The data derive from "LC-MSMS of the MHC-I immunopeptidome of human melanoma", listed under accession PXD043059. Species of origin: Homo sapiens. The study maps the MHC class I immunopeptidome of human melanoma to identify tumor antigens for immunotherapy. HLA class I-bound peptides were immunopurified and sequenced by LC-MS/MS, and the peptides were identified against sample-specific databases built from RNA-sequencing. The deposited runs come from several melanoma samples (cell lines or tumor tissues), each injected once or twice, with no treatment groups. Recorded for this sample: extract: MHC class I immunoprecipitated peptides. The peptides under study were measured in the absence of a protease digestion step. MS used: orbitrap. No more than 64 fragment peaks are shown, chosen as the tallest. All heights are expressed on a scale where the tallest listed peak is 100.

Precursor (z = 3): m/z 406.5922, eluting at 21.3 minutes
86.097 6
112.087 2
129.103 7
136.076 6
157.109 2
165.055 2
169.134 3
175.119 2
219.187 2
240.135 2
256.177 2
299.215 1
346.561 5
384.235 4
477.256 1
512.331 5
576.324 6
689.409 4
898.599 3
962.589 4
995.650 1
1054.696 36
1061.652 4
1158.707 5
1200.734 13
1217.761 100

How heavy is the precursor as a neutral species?
From (m/z − 1.00728) × 3 we get 1216.755 Da.

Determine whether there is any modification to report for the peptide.
No, none.

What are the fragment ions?
962.59 → y7
1061.65 → y8 +V
256.18 → b2 +RV
384.24 → b3 +Q
512.33 → b4 +K
477.26 → y3-NH3
576.32 → y4-NH3
689.41 → y5-NH3
1217.76 → parent
86.10 → imm. L/I
112.09 → imm. R-NH3
136.08 → imm. Y

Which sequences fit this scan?
RVQKLVRRY (confident)